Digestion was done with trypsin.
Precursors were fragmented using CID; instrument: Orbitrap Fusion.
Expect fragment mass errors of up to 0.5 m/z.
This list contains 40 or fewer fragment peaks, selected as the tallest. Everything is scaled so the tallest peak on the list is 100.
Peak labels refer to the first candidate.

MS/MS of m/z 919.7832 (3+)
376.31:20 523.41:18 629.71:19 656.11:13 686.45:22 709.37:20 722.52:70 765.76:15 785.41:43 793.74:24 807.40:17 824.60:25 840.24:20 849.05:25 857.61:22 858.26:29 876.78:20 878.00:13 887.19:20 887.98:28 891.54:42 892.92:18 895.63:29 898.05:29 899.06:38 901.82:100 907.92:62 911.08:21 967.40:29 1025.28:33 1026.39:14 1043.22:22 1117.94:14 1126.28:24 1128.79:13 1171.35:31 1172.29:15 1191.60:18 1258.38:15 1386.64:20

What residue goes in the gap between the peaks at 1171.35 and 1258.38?
A gap of 87.03 fits serine (S), residue mass 87.03.

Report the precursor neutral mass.
The calculation (m/z − 1.00728) × 3 returns 2756.328 Da.

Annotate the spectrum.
[(376.31, "y1"), (629.71, "b9++"), (656.11, "b4"), (686.45, "y10++"), (709.37, "y3"), (722.52, "b11++"), (765.76, "b12++"), (785.41, "b5"), (793.74, "y12++"), (807.40, "b13-H2O++"), (857.61, "y13++ or b14-H2O++"), (911.08, "y5"), (967.40, "b16++"), (1025.28, "y6"), (1026.39, "y6 iso1"), (1043.22, "b7"), (1117.94, "b18++"), (1126.28, "y7"), (1171.35, "b8"), (1191.60, "b19++"), (1258.38, "b9"), (1386.64, "b10")]

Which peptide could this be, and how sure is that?
[TMT6plex]-IAELEEEQSQGSTTNSDWM[Oxidation]K[TMT6plex]
Reliability: near certain

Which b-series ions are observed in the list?
b4, b5, b7, b8, b9, b10, b11, b12, b16, b18 and b19.

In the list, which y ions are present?
y1, y3, y5, y6, y7, y10 and y12.

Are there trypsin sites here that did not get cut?
The peptide contains none.

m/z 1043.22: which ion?
The peak at m/z 1043.22 is assigned to b7, which represents the first 7 residues (IAELEEE), charge 1+.